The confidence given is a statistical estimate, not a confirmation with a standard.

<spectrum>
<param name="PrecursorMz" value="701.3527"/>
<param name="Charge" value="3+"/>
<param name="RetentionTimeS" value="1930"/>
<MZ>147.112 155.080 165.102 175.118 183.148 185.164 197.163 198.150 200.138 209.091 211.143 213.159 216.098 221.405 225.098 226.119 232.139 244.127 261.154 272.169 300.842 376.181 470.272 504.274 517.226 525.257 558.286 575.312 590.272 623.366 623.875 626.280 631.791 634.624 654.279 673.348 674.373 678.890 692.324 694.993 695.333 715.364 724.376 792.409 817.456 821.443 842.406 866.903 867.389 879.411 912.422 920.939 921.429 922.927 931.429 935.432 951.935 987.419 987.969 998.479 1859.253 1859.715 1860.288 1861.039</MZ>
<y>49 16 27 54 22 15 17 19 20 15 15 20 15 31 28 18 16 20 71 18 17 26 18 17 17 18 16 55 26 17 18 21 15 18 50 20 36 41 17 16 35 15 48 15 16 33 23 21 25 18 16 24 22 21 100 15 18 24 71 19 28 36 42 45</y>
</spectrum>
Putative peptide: CAKCLHPLANETFVAKDNK [probable]
Modified residues: none
Formula: C91H148N26O27S2
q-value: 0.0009
Fragment matches: 147.112 = y1 | 244.127 = y2-NH3 | 261.154 = y2 | 376.181 = y3 | 504.274 = y4 | 558.286 = y5-NH3 | 575.312 = y5 | 674.373 = y6 | 715.364 = y13-NH3²⁺ | 792.409 = y14²⁺ | 821.443 = y7

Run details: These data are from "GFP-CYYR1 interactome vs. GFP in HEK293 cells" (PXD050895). Sampled organism(s): Homo sapiens. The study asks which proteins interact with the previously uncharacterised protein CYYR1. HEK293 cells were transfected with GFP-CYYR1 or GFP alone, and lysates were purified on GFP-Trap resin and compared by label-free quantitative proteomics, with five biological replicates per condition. Conditions of this sample: strain: HEK293; material: cell lysate; extract: GFP-Trap affinity pull-down. Protease used: trypsin. Data were collected with HCD fragmentation on Q Exactive HF-X.